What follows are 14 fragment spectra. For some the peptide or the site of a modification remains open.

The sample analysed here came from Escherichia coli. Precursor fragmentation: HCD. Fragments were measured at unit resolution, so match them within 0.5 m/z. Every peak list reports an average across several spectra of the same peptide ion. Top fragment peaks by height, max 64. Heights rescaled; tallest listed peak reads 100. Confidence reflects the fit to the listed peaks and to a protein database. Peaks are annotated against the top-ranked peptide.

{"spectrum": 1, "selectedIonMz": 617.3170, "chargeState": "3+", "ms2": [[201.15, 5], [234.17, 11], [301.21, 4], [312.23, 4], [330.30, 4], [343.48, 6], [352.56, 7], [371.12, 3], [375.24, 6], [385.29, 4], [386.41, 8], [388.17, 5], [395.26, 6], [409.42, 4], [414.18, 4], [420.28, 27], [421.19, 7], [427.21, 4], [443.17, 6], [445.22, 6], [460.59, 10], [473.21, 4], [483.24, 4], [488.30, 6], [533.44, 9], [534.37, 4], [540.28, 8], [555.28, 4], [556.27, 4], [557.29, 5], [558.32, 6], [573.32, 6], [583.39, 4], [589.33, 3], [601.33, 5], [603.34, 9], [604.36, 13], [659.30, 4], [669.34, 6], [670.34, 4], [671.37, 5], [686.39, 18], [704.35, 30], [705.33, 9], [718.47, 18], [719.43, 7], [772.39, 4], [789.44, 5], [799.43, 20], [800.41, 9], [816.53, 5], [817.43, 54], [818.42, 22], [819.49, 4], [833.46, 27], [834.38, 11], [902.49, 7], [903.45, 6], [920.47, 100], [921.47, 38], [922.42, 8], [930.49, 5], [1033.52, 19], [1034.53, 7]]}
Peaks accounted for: [(234.17, "y(2)+"), (420.28, "y(3)+"), (533.44, "y(4)+"), (604.36, "y(5)+"), (718.47, "y(6)+"), (833.46, "y(7)+"), (920.47, "y(8)+"), (460.59, "y(8)++"), (1033.52, "y(9)+"), (375.24, "b(3)+"), (488.30, "b(4)+"), (603.34, "b(5)+"), (704.35, "b(6)+"), (817.43, "b(7)+"), (930.49, "b(8)+"), (659.30, "b(12)++"), (686.39, "b(6)-H2O+"), (799.43, "b(7)-H2O+"), (421.19, "y(3)+ isotope"), (705.33, "b(6)+ isotope"), (719.43, "y(6)+ isotope"), (818.42, "b(7)+ isotope"), (834.38, "y(7)+ isotope"), (921.47, "y(8)+ isotope"), (1034.53, "y(9)+ isotope")]
Candidate peptides: {"MKDIDTLISN[Deamidated]NALWSK": 0.50, "MKDIDTLISNN[Deamidated]ALWSK": 0.45}
Positional isomers that this scan does not fully resolve.

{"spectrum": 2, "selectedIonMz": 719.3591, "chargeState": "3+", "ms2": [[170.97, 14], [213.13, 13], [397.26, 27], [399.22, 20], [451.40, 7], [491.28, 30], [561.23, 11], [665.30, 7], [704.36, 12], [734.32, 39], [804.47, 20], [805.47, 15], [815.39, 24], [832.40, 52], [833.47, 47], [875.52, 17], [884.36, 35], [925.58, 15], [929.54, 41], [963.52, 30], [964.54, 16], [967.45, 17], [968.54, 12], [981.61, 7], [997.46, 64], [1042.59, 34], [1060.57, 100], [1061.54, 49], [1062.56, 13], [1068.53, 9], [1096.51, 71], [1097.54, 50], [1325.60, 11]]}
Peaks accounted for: [(491.28, "y(4)+"), (832.40, "y(7)+"), (963.52, "y(8)+"), (1060.57, "y(9)+"), (884.36, "b(8)+"), (997.46, "b(9)+"), (1096.51, "b(10)+"), (815.39, "y(7)-NH3+"), (213.13, "b(2)-NH3+"), (665.30, "b(6)-NH3+"), (1068.53, "a(10)+"), (964.54, "y(8)+ isotope"), (1061.54, "y(9)+ isotope"), (1097.54, "b(10)+ isotope")]
Candidate peptides: {"DNFAPHMALVPMVIEQTSR": 0.90}

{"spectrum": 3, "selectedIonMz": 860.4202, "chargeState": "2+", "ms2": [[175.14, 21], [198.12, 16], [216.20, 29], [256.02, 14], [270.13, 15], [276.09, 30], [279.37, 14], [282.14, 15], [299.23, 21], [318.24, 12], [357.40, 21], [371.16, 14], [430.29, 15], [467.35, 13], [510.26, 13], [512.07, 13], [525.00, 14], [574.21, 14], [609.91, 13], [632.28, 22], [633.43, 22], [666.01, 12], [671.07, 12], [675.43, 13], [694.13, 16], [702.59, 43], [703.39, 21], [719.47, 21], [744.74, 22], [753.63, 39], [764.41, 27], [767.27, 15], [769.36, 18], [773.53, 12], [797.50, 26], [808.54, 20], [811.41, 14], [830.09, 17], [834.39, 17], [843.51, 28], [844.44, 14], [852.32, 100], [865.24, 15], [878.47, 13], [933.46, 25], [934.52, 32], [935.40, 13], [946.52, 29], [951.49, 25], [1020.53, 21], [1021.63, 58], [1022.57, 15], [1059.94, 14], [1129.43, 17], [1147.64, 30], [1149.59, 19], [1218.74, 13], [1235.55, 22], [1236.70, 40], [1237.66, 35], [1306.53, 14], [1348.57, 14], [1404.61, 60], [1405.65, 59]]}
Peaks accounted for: [(175.14, "y(1)+"), (276.09, "y(2)+"), (632.28, "y(5)+"), (933.46, "y(8)+"), (467.35, "y(8)++"), (1020.53, "y(9)+"), (1235.55, "y(11)+"), (1306.53, "y(12)+"), (702.59, "y(13)++"), (216.20, "b(2)+"), (198.12, "b(2)-H2O+"), (769.36, "b(8)-H2O+"), (852.32, "parent-NH3++")]
Candidate peptides: {"QSTPASQSGLMNIETR": 0.99}

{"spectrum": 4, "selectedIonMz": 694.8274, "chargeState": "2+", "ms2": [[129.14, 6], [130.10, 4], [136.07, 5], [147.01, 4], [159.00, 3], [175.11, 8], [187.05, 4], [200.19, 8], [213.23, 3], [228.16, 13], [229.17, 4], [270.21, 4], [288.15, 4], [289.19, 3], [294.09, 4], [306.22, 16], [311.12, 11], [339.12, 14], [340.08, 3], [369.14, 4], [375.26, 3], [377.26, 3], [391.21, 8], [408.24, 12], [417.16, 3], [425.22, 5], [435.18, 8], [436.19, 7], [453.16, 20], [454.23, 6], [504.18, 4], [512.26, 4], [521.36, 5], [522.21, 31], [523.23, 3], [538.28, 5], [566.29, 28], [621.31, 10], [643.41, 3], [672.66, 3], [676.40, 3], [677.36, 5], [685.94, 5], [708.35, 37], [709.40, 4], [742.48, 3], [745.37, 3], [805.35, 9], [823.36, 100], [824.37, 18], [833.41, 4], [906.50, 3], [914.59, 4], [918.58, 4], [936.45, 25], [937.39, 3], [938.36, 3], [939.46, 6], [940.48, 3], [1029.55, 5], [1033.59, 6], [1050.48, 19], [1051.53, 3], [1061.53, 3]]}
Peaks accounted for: [(175.11, "y(1)+"), (306.22, "y(2)+"), (522.21, "y(4)+"), (621.31, "y(5)+"), (708.35, "y(6)+"), (823.36, "y(7)+"), (936.45, "y(8)+"), (1050.48, "y(9)+"), (339.12, "b(3)+"), (453.16, "b(4)+"), (566.29, "b(5)+"), (288.15, "y(2)-H2O+"), (417.16, "y(3)-H2O+"), (504.18, "y(4)-H2O+"), (805.35, "y(7)-H2O+"), (311.12, "a(3)+"), (425.22, "a(4)+"), (538.28, "a(5)+"), (685.94, "parent-H2O++"), (454.23, "b(4)+ isotope"), (523.23, "y(4)+ isotope"), (709.40, "y(6)+ isotope"), (824.37, "y(7)+ isotope"), (1051.53, "y(9)+ isotope")]
Candidate peptides: {"Q[Gln->pyro-Glu]NLNIDSVSEMR": 0.99}

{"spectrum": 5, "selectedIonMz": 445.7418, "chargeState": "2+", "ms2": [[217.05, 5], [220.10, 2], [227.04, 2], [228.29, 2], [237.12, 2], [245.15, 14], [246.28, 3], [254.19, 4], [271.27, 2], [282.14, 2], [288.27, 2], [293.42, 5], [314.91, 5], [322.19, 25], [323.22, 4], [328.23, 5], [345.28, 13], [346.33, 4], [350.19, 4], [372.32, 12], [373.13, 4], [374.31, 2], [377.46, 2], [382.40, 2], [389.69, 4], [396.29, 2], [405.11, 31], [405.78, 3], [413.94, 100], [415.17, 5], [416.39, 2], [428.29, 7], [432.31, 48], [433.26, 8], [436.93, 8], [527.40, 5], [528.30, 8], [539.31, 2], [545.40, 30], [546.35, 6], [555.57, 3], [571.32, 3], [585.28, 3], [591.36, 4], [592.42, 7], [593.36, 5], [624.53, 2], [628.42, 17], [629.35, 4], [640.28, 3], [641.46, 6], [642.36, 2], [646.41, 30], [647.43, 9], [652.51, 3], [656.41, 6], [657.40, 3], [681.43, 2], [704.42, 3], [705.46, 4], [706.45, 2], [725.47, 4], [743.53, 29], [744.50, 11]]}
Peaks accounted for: [(288.27, "y(2)+"), (345.28, "y(3)+"), (432.31, "y(4)+"), (545.40, "y(5)+"), (646.41, "y(6)+"), (743.53, "y(7)+"), (372.32, "y(7)++"), (245.15, "b(2)+"), (271.27, "y(2)-NH3+"), (527.40, "y(5)-H2O+"), (628.42, "y(6)-H2O+"), (725.47, "y(7)-H2O+"), (585.28, "b(6)-H2O+"), (433.26, "y(4)+ isotope"), (647.43, "y(6)+ isotope"), (744.50, "y(7)+ isotope")]
Candidate peptides: {"M[Oxidation]PTISGLR": 0.99}

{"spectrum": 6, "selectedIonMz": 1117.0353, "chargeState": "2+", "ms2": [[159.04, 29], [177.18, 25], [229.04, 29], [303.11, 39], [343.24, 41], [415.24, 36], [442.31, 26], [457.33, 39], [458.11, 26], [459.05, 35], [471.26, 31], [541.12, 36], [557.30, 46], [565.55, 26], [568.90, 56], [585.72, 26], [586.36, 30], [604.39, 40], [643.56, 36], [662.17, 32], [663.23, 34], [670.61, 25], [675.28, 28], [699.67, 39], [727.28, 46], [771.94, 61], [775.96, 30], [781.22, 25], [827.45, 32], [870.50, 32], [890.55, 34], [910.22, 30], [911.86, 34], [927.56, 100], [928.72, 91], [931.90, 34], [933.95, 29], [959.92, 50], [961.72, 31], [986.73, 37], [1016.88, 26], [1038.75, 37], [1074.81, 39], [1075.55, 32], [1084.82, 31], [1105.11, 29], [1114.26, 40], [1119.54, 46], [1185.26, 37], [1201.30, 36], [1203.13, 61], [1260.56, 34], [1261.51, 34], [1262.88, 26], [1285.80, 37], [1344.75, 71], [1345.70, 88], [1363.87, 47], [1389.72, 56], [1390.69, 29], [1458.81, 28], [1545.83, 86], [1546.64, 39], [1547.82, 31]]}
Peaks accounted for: [(343.24, "y(3)+"), (457.33, "y(4)+"), (586.36, "y(5)+"), (927.56, "y(8)+"), (1074.81, "y(9)+"), (1260.56, "y(10)+"), (1389.72, "y(11)+"), (1545.83, "y(13)+"), (442.31, "b(4)-H2O+"), (557.30, "b(5)-H2O+"), (727.28, "b(7)-H2O+"), (1390.69, "y(11)+ isotope"), (1546.64, "y(13)+ isotope")]
Candidate peptides: {"EGSWDLGVEWFPMLENPVK": 0.99}

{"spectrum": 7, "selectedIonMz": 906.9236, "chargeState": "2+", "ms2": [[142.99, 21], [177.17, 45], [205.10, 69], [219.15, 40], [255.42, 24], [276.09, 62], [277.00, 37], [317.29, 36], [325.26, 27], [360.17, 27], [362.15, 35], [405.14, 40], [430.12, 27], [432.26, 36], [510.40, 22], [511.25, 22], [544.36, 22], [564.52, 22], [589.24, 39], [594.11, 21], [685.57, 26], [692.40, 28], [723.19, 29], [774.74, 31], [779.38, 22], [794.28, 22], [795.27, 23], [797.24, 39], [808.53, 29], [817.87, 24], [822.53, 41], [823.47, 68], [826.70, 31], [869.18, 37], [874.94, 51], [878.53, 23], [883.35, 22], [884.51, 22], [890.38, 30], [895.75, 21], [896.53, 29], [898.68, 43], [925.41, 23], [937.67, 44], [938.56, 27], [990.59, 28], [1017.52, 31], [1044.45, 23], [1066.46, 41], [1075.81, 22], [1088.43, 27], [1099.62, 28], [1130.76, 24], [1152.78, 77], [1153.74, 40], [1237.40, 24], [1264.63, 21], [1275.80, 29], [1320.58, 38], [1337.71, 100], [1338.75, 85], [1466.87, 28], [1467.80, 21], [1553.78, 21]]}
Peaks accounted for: [(317.29, "y(3)+"), (432.26, "y(4)+"), (822.53, "y(7)+"), (937.67, "y(8)+"), (1152.78, "y(10)+"), (1337.71, "y(12)+"), (1466.87, "y(13)+"), (878.53, "y(16)++"), (205.10, "b(2)+"), (276.09, "b(3)+"), (1553.78, "b(15)+"), (1088.43, "b(11)-NH3+"), (177.17, "a(2)+"), (938.56, "y(8)+ isotope"), (1153.74, "y(10)+ isotope"), (1338.75, "y(12)+ isotope"), (1467.80, "y(13)+ isotope")]
Candidate peptides: {"GFAAEGQSQN[Deamidated]NYLN[Deamidated]GLK": 0.65, "GFAAEGQSQNN[Deamidated]YLN[Deamidated]GLK": 0.30}
Positional isomers that this scan does not fully resolve.

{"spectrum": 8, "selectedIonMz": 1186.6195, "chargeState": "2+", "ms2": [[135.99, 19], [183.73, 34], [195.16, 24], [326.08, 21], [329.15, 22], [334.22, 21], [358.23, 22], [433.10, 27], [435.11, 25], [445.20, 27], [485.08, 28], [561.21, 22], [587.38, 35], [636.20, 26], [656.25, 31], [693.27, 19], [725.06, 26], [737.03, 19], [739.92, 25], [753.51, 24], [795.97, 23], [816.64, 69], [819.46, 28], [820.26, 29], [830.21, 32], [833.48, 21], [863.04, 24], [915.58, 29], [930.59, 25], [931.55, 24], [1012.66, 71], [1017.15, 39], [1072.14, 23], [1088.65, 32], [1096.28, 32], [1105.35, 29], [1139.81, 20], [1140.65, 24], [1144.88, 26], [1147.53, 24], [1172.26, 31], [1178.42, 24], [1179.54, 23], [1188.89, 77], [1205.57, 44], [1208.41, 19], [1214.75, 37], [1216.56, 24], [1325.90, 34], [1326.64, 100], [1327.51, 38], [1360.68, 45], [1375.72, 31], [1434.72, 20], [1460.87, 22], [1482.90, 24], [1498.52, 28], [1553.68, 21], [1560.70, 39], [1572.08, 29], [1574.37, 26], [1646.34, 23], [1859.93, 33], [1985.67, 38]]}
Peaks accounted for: [(1088.65, "y(10)+"), (1360.68, "y(13)+"), (1859.93, "y(18)+"), (1072.14, "y(21)++"), (329.15, "b(4)+"), (1012.66, "b(11)+"), (930.59, "y(8)+ or y(18)++"), (1178.42, "parent-NH3++")]
Candidate peptides: {"AASVALFSGHASQGASTITQQLAR": 0.90}

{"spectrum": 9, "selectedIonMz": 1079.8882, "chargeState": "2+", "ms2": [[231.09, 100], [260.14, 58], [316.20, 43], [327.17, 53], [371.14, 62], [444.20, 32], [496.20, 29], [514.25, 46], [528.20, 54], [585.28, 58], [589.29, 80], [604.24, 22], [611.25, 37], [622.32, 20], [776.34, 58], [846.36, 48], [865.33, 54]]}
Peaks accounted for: [(622.32, "y(5)+"), (865.33, "y(8)+"), (231.09, "b(2)+"), (604.24, "y(5)-H2O+"), (776.34, "b(7)-NH3+"), (846.36, "b(8)-H2O+")]
Candidate peptides: {"DDFANETADDAEAGDSEEEE": 0.60}

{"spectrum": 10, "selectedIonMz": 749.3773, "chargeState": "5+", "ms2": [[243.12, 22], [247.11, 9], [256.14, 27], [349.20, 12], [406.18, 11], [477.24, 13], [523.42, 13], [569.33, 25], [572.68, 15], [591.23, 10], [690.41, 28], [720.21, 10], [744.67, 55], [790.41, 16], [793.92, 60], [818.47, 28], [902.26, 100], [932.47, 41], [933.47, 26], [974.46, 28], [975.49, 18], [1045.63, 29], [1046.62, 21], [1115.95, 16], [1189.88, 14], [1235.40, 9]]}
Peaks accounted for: [(690.41, "y(6)+"), (818.47, "y(7)+"), (932.47, "y(8)+"), (1045.63, "y(9)+"), (523.42, "y(9)++"), (902.26, "y(16)++"), (1115.95, "y(20)++"), (744.67, "y(20)+++"), (1189.88, "y(21)++"), (256.14, "b(3)+"), (569.33, "b(6)+"), (974.46, "b(9)+"), (933.47, "y(8)+ isotope"), (975.49, "b(9)+ isotope"), (1046.62, "y(9)+ isotope")]
Candidate peptides: {"LAAPSEYNQVEYFSNVKPDLFADVINKFMAHGK": 0.90}

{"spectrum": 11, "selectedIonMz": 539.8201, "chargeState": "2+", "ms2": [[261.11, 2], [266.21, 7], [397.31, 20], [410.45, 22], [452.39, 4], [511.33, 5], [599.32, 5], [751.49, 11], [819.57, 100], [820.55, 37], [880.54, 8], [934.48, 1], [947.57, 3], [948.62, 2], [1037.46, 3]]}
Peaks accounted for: [(819.57, "y(7)+"), (410.45, "y(7)++"), (947.57, "y(8)+"), (751.49, "b(7)-H2O+"), (820.55, "y(7)+ isotope"), (948.62, "y(8)+ isotope")]
Candidate peptides: {"MKPSVILYK": 0.90}

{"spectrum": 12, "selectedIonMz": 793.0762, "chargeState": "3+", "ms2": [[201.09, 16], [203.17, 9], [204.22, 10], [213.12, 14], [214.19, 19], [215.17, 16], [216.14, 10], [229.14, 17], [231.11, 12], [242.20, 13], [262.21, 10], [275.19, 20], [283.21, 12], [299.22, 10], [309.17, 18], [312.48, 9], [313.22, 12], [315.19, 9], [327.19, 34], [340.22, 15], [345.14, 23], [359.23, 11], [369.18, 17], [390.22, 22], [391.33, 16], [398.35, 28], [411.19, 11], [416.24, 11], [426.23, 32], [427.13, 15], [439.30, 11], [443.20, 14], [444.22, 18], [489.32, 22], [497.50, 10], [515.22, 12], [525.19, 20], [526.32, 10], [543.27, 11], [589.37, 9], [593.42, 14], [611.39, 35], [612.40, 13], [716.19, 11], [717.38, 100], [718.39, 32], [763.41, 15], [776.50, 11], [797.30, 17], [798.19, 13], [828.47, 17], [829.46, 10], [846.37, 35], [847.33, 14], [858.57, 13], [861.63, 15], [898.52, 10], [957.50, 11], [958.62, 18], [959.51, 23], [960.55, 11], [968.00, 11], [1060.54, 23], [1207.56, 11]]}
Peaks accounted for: [(204.22, "y(2)+"), (275.19, "y(3)+"), (390.22, "y(4)+"), (489.32, "y(5)+"), (717.38, "y(7)+"), (359.23, "y(7)++"), (846.37, "y(8)+"), (959.51, "y(9)+"), (1060.54, "y(10)+"), (1207.56, "y(11)+"), (797.30, "y(15)++"), (861.63, "y(16)++"), (968.00, "y(18)++"), (231.11, "b(2)+"), (345.14, "b(3)+"), (444.22, "b(4)+"), (543.27, "b(5)+"), (213.12, "b(2)-H2O+"), (327.19, "b(3)-H2O+"), (426.23, "b(4)-H2O+"), (203.17, "a(2)+"), (416.24, "a(4)+"), (718.39, "y(7)+ isotope"), (847.33, "y(8)+ isotope"), (960.55, "y(9)+ isotope")]
Candidate peptides: {"ETNVVLKPGMTFTIEPMVN[Deamidated]AGK": 0.99}

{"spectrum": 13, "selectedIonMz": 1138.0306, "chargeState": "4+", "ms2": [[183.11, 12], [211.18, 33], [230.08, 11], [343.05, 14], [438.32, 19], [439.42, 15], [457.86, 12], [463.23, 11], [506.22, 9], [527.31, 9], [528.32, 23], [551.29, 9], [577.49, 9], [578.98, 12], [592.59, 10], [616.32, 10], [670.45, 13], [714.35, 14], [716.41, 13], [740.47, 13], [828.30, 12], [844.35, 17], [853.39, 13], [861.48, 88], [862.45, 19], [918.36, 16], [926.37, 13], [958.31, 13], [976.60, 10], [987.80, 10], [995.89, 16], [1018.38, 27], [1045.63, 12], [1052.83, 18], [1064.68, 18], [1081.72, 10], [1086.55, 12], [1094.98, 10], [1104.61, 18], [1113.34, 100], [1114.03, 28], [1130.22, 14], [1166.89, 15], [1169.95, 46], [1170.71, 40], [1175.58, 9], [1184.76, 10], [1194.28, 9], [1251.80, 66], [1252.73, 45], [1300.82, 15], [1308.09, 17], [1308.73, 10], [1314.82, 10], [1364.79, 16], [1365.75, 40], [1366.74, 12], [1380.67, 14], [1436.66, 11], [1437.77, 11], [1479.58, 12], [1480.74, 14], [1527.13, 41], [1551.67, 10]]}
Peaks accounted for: [(976.60, "y(9)+"), (1104.61, "y(10)+"), (1175.58, "y(11)+"), (1436.66, "y(13)+"), (1551.67, "y(14)+"), (1064.68, "y(19)++"), (1113.34, "y(20)++"), (1169.95, "y(21)++"), (1251.80, "y(22)++"), (1308.09, "y(23)++"), (1527.13, "y(27)++"), (1018.38, "y(27)+++"), (230.08, "b(2)+"), (528.32, "b(5)+"), (714.35, "b(6)+"), (918.36, "b(8)+"), (1086.55, "y(10)-H2O+"), (1380.67, "b(12)-H2O+"), (1480.74, "b(13)-NH3+"), (844.35, "b(7)-NH3+ or y(8)-NH3+"), (861.48, "y(8)+ or b(7)+"), (1437.77, "y(13)+ isotope")]
Candidate peptides: {"NDINAWFGYDDSVPLLNLYNPVNTDFDFNAKDPANSGPYR": 0.99}

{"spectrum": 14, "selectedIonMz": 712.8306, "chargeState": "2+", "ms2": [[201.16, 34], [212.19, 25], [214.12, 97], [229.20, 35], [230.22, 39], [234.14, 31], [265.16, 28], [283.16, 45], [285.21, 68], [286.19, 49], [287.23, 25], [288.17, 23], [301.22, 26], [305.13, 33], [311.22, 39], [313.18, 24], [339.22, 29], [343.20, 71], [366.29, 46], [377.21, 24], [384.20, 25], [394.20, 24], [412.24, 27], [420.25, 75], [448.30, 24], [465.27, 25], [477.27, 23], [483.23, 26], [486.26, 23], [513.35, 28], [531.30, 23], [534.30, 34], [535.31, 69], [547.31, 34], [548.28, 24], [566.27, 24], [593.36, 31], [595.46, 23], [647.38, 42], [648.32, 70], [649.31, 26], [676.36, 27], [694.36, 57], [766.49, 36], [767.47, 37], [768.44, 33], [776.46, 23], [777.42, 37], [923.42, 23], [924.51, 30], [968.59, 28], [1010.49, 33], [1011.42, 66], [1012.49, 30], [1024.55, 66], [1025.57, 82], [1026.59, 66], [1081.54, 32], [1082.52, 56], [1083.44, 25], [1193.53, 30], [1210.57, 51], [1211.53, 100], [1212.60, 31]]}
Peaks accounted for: [(234.14, "y(2)+"), (305.13, "y(3)+"), (420.25, "y(4)+"), (535.31, "y(5)+"), (648.32, "y(6)+"), (777.42, "y(7)+"), (924.51, "y(8)+"), (1011.42, "y(9)+"), (1082.52, "y(10)+"), (1211.53, "y(11)+"), (214.12, "b(2)+"), (343.20, "b(3)+"), (483.23, "b(5)-H2O+"), (649.31, "y(6)+ isotope"), (1012.49, "y(9)+ isotope"), (1083.44, "y(10)+ isotope"), (1212.60, "y(11)+ isotope")]
Candidate peptides: {"NVEASFELN[Deamidated]DASK": 0.99}